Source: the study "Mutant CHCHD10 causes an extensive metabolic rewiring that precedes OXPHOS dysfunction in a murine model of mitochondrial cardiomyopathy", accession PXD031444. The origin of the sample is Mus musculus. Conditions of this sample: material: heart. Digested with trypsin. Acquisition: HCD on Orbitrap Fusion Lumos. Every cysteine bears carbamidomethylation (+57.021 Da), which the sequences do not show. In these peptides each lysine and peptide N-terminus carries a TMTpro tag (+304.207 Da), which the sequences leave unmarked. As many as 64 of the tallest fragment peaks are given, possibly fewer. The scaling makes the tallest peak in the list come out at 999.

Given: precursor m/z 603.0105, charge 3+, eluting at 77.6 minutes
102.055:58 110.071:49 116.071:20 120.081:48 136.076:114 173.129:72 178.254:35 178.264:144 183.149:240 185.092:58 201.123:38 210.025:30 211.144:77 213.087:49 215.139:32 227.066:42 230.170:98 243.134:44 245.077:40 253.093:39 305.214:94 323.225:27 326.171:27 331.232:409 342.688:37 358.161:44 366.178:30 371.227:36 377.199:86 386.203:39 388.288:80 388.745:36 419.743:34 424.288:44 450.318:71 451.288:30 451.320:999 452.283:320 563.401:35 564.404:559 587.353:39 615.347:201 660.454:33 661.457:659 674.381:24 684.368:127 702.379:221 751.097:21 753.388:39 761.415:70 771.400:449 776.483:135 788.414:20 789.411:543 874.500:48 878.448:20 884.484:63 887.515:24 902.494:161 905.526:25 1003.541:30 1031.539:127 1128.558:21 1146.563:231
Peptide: FYSSLEDPLK
Estimated probability: 0.99
Modifications: only the fixed ones
Molecular formula: C72[13C]14H133N13[15N]4O24
Precursor error: +2.0 ppm
Matched intensity: 86%
Cleavages seen: 9 of 9
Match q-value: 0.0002
Organism: Mus musculus
Residues the ladder does not order: none
Peak identities: 451.32 y1, 564.40 y2, 661.46 y3, 331.23 y3^2, 776.48 y4, 388.75 y4^2, 905.53 y5, 452.28 b1, 615.35 b2, 702.38 b3, 789.41 b4, 902.49 b5, 1031.54 b6, 1146.56 b7, 887.52 y5-H2O, 684.37 b3-H2O, 771.40 b4-H2O, 884.48 b5-H2O, 1128.56 b7-H2O, 424.29 a1, 587.35 a2, 674.38 a3, 761.42 a4, 874.50 a5, 1003.54 a6, 173.13 SL-CO internal, 183.15 PL-CO internal, 185.09 DP-CO internal, 201.12 SL internal, 211.14 PL internal, 213.09 DP internal, 215.14 LE-CO internal, 227.07 ED-H2O internal, 243.13 LE internal, 245.08 ED internal, 326.17 DPL internal, 358.16 LED internal, 102.06 imm(E), 120.08 imm(F), 136.08 imm(Y), 305.21 whole tag